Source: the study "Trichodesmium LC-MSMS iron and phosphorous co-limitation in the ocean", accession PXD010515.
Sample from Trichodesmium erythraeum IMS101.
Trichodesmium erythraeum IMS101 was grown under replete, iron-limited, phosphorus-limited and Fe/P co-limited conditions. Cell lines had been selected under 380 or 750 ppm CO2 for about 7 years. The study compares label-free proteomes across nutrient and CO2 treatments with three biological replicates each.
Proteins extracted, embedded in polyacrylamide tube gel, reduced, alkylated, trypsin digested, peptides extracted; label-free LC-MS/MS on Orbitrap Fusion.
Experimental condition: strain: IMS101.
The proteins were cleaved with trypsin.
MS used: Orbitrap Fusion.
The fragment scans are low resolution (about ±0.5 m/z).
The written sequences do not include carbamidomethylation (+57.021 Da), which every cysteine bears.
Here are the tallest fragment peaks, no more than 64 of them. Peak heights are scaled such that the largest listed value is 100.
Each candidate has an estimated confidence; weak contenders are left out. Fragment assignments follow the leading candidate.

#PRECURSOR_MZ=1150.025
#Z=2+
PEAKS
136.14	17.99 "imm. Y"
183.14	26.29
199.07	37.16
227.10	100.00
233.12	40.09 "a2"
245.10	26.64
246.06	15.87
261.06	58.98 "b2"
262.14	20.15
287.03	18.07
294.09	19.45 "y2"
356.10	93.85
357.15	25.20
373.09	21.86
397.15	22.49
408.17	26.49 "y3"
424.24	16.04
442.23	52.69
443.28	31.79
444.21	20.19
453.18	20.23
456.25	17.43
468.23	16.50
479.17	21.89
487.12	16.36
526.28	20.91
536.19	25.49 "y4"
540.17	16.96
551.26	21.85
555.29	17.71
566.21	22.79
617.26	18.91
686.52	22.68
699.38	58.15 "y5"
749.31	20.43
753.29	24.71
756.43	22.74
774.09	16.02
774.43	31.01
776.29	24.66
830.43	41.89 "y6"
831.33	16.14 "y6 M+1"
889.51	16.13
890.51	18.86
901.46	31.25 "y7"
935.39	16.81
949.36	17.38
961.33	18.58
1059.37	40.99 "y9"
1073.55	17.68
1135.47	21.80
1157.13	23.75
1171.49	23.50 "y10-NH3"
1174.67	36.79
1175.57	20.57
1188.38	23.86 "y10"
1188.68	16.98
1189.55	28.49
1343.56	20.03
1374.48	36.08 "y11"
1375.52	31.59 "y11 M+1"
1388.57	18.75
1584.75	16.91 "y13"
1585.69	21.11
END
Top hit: MEVPEEPIWEGTAMYQNFK - 0.99
Matched intensity: 30% | Backbone bonds with an ion: 11 of 18 | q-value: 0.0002 | Species: Trichodesmium erythraeum